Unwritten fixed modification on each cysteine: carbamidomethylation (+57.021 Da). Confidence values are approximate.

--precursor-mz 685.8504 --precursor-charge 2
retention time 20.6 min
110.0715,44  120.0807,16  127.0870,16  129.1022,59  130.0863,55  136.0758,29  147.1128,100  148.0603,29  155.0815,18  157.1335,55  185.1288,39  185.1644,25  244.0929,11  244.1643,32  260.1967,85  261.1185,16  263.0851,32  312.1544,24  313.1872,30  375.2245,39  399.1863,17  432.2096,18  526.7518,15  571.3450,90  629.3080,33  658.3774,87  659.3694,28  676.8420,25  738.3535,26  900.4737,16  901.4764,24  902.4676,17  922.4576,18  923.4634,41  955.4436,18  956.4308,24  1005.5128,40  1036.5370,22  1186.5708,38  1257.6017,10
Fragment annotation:
y1 +K	147.1128
y2 +I	260.1967
y3 +D	375.2245
y5 +PV	571.3450
y6 +S	658.3774
y8 +NQ	900.4737
y11 +N(deam)GN	1186.5708
y12 +A	1257.6017
y12^2	629.3080
b2 +IA	185.1288
y1-H2O	129.1022
y1-NH3	130.0863
a2	157.1335
precursor-H2O^2	676.8420
AN(deam)G internal	244.0929
PVD internal	312.1544
SPVD internal	399.1863
Leading candidate: IAN(deam)GNNQSPVDIK (very likely, 90%)
PTMs: deamidation on N3; Elemental formula: C57H95N17O22; Theoretical neutral mass: 1369.6838 Da; Precursor mass error: +1.8 ppm; Matched intensity: 58%; Protein match: Carbonic anhydrase 1 (CA1, P00915); Location: 23-35; Species: Homo sapiens; Precursor neutral mass: 1369.686 Da; Order not shown by the fragments: N3-N5, N6-Q7, P9-V10

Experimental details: Sample origin: Homo sapiens. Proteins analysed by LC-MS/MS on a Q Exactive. The sample: method: Q Exactive, LC-MS/MS. The data were collected using HCD fragmentation.